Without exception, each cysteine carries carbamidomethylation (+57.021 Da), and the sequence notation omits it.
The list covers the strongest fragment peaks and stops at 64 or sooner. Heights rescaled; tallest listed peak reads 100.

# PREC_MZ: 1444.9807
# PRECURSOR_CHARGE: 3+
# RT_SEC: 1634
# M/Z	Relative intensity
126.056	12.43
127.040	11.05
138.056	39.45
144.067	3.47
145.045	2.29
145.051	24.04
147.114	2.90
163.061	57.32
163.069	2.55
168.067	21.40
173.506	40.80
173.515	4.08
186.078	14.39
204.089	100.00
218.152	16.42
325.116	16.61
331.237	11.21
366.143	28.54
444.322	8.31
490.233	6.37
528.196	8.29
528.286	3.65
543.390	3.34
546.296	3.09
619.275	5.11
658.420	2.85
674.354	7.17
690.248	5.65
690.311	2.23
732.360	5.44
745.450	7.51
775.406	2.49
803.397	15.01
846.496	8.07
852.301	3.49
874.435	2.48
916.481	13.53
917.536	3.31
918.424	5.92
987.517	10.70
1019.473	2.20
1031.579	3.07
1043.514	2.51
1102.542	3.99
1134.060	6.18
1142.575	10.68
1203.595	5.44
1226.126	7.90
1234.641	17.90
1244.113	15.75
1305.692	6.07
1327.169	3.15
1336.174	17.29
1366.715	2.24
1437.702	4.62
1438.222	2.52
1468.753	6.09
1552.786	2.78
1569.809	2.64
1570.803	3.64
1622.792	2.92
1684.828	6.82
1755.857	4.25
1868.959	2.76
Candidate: LAPTYQELADTYANATSDVLIAK carrying about 1865 Da of N-glycan of unsettled composition
Estimated probability: 90%
Ion assignments: y1 +K at 147.114; y2 +A at 218.152; y3 +I at 331.237; y4 +L at 444.322; y5 +V at 543.390; y6 +D at 658.420; y7 +S at 745.450; y8 +T at 846.496; y9 +A at 917.536; y10 +N at 1031.579; y13 +TYA at 1366.715; y15 +AD at 1552.786; y19(2+) at 1043.514; y21(2+) +PT at 1142.575; b5 at 546.296; b6 +Q at 674.354; b7 +E at 803.397; b8 +L at 916.481; b9 +A at 987.517; b10 +D at 1102.542; b11 +T at 1203.595; b13 +YA at 1437.702; b15 +NA at 1622.792; y21-NH3(2+) at 1134.060; b5-H2O at 528.286; a7 at 775.406; HexNAc fragment oxonium at 138.056; HexNAc fragment oxonium at 144.067; HexNAc-2H2O oxonium at 168.067; HexNAc-H2O oxonium at 186.078; HexNAc oxonium at 204.089; HexHexNAc oxonium at 366.143; Hex2HexNAc oxonium at 528.196; Y0(2+) at 1234.641; Y1(2+) at 1336.174; int. PTYQ at 490.233; int. PTYQE at 619.275; int. PTYQEL at 732.360

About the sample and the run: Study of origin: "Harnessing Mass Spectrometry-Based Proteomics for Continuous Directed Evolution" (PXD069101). The sample was prepared from Saccharomyces cerevisiae. Sample details: method: nano C18 LC, Orbitrap Fusion DDA, label-free. The protease here was trypsin. MS2 fragmentation method: HCD.